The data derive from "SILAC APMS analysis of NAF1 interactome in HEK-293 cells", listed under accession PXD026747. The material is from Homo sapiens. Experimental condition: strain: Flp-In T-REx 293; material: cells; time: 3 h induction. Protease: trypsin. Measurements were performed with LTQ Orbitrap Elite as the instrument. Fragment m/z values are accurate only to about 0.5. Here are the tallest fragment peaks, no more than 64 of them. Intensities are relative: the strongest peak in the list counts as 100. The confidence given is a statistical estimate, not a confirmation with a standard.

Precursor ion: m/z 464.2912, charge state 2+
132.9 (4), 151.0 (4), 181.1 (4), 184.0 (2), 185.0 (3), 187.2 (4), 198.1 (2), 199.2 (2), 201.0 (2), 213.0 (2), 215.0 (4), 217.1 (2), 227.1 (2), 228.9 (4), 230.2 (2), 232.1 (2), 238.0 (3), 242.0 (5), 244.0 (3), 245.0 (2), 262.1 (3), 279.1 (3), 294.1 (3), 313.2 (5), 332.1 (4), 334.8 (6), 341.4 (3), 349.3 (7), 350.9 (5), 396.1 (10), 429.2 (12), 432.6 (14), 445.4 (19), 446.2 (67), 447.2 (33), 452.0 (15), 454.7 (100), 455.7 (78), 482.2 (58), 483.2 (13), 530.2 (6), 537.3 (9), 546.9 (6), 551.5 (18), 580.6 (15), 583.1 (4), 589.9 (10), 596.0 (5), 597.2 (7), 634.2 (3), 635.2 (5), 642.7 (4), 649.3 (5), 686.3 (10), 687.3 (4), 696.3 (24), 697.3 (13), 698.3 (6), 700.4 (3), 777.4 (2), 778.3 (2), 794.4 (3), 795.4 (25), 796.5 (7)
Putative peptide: K[+4.0251]VVDPFSK[+4.0251], probability 99%
Monoisotopic mass: 926.5677 Da
Share of listed intensity explained: 34%
Cleavages seen: 6 of 7
Source protein: Small ribosomal subunit protein eS1 (RPS3A, P61247)
Protein positions: 20-27
Order not shown by the fragments: P5-F6
Peak identities: y1 at 151.0 | b2-17 at 215.0 | b2 at 232.1 | y2 at 238.0 | b3-18 at 313.2 | b4-17 at 429.2 | b4 at 446.2 | y4 at 482.2 | y4 13C at 483.2 | y5 at 597.2 | y6 at 696.3 | y6 13C at 697.3 | y7 at 795.4 | y7 13C at 796.5